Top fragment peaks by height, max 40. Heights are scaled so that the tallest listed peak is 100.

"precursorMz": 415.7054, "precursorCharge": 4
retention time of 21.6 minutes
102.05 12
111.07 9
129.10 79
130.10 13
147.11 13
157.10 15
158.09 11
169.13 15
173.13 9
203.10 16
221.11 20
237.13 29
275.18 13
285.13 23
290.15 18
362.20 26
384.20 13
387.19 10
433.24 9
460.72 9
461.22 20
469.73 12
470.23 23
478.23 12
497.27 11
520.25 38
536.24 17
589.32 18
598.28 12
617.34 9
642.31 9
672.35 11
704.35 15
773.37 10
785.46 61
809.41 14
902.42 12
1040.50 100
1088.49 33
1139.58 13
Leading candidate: FHVEEEGKGVDASGAK [0.99]
PTMs: none | Calculated mass: 1658.7900 Da | Share of listed intensity explained: 31% | Bonds covered: 8 of 15 | Measured neutral mass: 1658.792 Da | Residues the ladder does not order: F1-H2, E6-K8, G9-D11, G14-A15
Explained peaks:
102.05 12 <Imm-E>
111.07 9 <unknown>
129.10 79 <y1-18>
130.10 13 <unknown>
147.11 13 <y1>
157.10 15 <unknown>
158.09 11 <unknown>
169.13 15 <unknown>
173.13 9 <unknown>
203.10 16 <unknown>
221.11 20 <unknown>
237.13 29 <unknown>
275.18 13 <y3>
285.13 23 <b2>
290.15 18 <unknown>
362.20 26 <y4>
384.20 13 <b3>
387.19 10 <unknown>
433.24 9 <y5>
460.72 9 <unknown>
461.22 20 <unknown>
469.73 12 <b8-18(2+)>
470.23 23 <b8-17(2+)>
478.23 12 <unknown>
497.27 11 <unknown>
520.25 38 <unknown>
536.24 17 <unknown>
589.32 18 <unknown>
598.28 12 <unknown>
617.34 9 <unknown>
642.31 9 <b5>
672.35 11 <unknown>
704.35 15 <y8>
773.37 10 <unknown>
785.46 61 <unknown>
809.41 14 <unknown>
902.42 12 <unknown>
1040.50 100 <unknown>
1088.49 33 <unknown>
1139.58 13 <unknown>

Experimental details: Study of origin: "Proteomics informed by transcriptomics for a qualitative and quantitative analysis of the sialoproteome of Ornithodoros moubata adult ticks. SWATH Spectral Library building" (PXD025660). Taxonomy: Ornithodoros moubata. Recorded for this sample: material: saliva; time: adult, newly moulted, 4 months old; treatment: pilocarpine-stimulated salivation. Peptides were generated by digestion with trypsin. MS instrument: TripleTOF 6600.